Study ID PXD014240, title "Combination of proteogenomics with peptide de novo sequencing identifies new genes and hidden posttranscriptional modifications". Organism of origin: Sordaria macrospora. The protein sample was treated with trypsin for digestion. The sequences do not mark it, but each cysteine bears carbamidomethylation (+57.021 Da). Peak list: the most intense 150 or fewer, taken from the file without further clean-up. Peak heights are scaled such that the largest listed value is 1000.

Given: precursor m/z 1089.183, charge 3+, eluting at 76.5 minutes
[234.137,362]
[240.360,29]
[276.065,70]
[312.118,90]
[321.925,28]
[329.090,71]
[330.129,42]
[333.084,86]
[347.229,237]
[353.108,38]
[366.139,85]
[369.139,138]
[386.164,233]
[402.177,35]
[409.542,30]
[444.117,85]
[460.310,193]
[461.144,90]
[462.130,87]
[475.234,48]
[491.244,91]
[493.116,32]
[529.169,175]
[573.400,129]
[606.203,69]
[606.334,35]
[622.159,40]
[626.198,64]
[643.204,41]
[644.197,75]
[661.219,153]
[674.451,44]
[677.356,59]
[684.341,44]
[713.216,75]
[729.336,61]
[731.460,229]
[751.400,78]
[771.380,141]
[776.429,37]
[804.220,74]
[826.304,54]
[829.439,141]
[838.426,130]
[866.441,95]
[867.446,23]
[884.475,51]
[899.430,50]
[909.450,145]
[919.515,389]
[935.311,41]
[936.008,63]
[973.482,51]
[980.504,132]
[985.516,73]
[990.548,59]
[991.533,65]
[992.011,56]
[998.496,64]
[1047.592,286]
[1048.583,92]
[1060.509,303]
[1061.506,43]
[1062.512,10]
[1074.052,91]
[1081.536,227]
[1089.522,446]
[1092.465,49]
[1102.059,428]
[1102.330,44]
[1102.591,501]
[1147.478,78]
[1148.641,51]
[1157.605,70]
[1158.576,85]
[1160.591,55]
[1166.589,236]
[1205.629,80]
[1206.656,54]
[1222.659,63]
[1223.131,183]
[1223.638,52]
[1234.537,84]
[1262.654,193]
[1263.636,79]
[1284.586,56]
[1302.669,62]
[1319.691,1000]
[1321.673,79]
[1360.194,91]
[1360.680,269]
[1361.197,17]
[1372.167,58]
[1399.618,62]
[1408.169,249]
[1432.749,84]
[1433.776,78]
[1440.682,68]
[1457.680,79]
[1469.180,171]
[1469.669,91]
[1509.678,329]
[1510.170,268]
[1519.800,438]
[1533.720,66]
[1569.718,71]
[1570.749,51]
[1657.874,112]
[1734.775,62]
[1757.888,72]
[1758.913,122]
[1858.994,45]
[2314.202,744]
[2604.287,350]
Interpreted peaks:
  347.229 y3 +ISK
  460.310 y4 +L
  573.400 y5 +L
  674.451 y6 +T
  731.460 y7 +G
  919.515 y9 +GM
  990.548 y10 +A
  1047.592 y11 +G
  1148.641 y12 +T
  1205.629 y13 +G
  1262.654 y14 +G
  1319.691 y15 +G
  1432.749 y16 +L
  1519.800 y17 +S
  1757.888 y19 +TH
  936.008 y20^2 +I
  1102.059 y23^2 +GFQ
  1222.659 y25^2 +LQ
  2604.287 y26 +C
  1302.669 y26^2
  1360.194 y27^2 +D
  330.129 b3 +EAE
  935.311 b8
  751.400 y17-H2O^2
  991.533 y21-NH3^2
  2314.202 y24-NH3
  1157.605 y24-NH3^2
  312.118 b3-H2O
  369.139 b4-H2O
  529.169 b5-H2O
  644.197 b6-H2O
  804.220 b7-H2O
  276.065 int CD
  333.084 int GCD
  402.177 int CLQ
  462.130 int EGCD
  493.116 int GCDC
Proposed peptide: EAEGCDCLQGFQITHSLGGGTGAGMGTLLISK (confidence 0.99)
Theoretical neutral mass: 3264.5213 Da | Bond coverage: 22 of 31 | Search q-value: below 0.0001